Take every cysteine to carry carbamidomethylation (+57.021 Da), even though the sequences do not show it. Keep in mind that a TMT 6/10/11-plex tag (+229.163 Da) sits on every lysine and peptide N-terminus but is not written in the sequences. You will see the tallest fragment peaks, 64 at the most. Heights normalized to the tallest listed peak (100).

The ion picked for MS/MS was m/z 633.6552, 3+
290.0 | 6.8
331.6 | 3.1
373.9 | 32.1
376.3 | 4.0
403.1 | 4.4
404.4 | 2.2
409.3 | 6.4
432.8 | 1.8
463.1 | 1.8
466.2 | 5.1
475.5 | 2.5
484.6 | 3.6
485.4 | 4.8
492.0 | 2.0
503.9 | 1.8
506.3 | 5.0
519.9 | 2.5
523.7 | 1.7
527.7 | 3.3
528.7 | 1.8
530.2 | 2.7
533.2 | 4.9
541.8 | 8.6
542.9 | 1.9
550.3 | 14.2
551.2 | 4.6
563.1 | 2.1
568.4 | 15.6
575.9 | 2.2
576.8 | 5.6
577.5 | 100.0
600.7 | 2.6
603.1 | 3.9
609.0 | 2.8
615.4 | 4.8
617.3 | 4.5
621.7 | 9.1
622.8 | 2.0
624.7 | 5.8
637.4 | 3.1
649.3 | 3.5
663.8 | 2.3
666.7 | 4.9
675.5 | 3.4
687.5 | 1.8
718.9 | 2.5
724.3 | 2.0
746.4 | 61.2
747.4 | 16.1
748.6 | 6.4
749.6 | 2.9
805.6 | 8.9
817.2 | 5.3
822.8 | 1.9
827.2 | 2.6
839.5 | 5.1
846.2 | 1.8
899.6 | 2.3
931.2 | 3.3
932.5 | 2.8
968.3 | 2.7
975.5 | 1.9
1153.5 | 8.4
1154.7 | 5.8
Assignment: YLMSDENAPVFLDR (prob. 0.99)
Modified residues: only the fixed ones; Formula: C82[13C]4H132N19[15N]O26S; Matched intensity: 67%; Bonds covered: 10 of 13; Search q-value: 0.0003; Neutral mass: 1897.944 Da; Stretches of unproven order: Y1-L2, F11-L12, D13-R14
Peaks accounted for: 373.9 = y6++, 409.3 = y7++, 466.2 = y8++, 506.3 = b2, 541.8 = b7++, 550.3 = y4, 551.2 = y4 isotope, 568.4 = b8-H2O++, 577.5 = b8++, 637.4 = b3, 649.3 = y5, 724.3 = b4, 746.4 = y6, 747.4 = y6 isotope, 805.6 = b12++, 839.5 = b5, 1153.5 = b8, 1154.7 = b8 isotope

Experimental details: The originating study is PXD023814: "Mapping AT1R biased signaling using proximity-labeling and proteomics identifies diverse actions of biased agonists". Sample organism: Homo sapiens. Sample conditions: material: cells (streptavidin-enriched proximity-labeled proteins); genotype: doxycycline-inducible AT1R-APEX overexpression; extract: biotin-streptavidin enrichment; method: TMT multiplexed labeling, Orbitrap. Protein digestion was performed with trypsin. Precursor fragmentation: CID. Expect fragment mass errors of up to 0.5 m/z.